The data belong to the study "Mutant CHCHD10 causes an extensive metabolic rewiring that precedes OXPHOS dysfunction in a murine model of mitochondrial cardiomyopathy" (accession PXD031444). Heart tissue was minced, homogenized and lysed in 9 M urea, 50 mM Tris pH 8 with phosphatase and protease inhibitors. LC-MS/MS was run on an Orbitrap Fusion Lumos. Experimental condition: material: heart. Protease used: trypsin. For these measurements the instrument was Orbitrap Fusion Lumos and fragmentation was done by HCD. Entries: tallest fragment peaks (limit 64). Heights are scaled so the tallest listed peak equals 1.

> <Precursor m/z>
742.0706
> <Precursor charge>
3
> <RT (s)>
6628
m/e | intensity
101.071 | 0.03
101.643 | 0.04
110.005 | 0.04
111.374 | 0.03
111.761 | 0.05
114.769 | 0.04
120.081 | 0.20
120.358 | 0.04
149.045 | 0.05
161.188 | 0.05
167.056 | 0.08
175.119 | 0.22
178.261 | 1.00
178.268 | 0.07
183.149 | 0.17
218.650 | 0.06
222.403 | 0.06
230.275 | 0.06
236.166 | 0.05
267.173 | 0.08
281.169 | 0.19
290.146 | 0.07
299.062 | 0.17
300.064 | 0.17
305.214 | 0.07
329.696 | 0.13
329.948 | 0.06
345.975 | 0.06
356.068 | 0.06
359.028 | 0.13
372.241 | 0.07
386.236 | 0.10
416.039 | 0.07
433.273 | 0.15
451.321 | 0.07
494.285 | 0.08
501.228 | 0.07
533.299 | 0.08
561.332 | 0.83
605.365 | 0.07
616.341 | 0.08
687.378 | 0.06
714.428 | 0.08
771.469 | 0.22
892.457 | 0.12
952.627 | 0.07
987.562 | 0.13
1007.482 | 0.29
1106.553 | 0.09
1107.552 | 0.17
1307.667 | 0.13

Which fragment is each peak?
| m/z | ion |
|---|---|
| 101.071 | Q immonium |
| 120.081 | F immonium |
| 175.119 | y1 |
| 290.146 | y2 |
| 305.214 | tag ion |
| 433.273 | b1 |
| 561.332 | b2 |
| 616.341 | y5 |
| 771.469 | b4 |
| 892.457 | y7 |
| 987.562 | b6-H2O |
| 1007.482 | y8 |
| 1106.553 | y9 |

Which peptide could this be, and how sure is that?
[TMTpro]-QQPLFSLVDFEQVVDR
Reliability: 99%